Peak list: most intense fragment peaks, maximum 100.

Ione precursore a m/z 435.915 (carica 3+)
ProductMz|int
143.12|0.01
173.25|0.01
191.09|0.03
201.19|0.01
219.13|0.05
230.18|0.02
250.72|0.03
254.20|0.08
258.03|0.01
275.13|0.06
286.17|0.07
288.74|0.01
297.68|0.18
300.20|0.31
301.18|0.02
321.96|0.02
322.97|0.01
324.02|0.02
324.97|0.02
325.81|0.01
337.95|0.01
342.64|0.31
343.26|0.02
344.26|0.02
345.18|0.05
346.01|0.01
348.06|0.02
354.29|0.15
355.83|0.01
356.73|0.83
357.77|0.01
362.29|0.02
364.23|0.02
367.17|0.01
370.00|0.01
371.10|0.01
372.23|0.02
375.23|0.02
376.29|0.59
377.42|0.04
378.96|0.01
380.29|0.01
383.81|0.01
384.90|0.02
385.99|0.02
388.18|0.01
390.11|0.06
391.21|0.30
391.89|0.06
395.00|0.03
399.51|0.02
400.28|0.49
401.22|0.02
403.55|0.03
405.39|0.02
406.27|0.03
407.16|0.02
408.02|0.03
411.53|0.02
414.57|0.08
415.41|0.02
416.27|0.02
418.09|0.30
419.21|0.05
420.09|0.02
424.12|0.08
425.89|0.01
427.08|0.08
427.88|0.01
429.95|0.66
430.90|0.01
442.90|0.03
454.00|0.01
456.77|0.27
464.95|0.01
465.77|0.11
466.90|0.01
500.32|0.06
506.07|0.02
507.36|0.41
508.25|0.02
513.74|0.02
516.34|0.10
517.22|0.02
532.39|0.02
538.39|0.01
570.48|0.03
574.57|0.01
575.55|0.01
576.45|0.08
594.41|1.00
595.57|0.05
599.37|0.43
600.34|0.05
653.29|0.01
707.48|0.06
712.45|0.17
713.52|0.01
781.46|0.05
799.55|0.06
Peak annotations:
b_4^2 250.72
b_2 275.13
y_3^2 297.68
b_5^2 300.20
a_3 344.26
y_4^2 or b_3-H2O 354.29
b_6^2 356.73
b_3 372.23
y_1 376.29
y_1 M+1 377.42
b_7^2 400.28
prec-H2O^3 429.95
b_8-H2O^2 456.77
b_8^2 465.77
b_4 500.32
y_2 507.36
y_2 M+1 508.25
y_7^2 516.34
y_3 594.41
y_3 M+1 595.57
b_5 599.37
b_5 M+1 600.34
y_4 707.48
b_6 712.45
b_6 M+1 713.52
b_7-H2O 781.46
b_7 799.55
Best candidate: HHPQVLSMK(+229.16)
P(correct): 99%
Other candidates: n/a
Mods: a TMT 6/10/11-plex tag on K9
Molecular formula: C55[13C]4H97N16[15N]O14S
Theoretical neutral mass: 1304.7226 Da
Species: Homo sapiens
Precursor neutral mass: 1304.723 Da
Stretches of unproven order: none

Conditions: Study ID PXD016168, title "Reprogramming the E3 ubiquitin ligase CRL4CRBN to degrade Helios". The sample derives from Homo sapiens. Sample conditions: run type: fraction series; strain: Jurkat; material: cells; health: T-cell acute lymphoblastic leukemia cell line; time: 4 hours; tmt channels: vehicle (DMSO) x3, ALV1 1 µM, ALV2 1 µM; fraction: 19. Digested with trypsin. Mass spectrometer Orbitrap Fusion Lumos, fragmentation CID. MS2 resolution: low (0.5 m/z tolerance).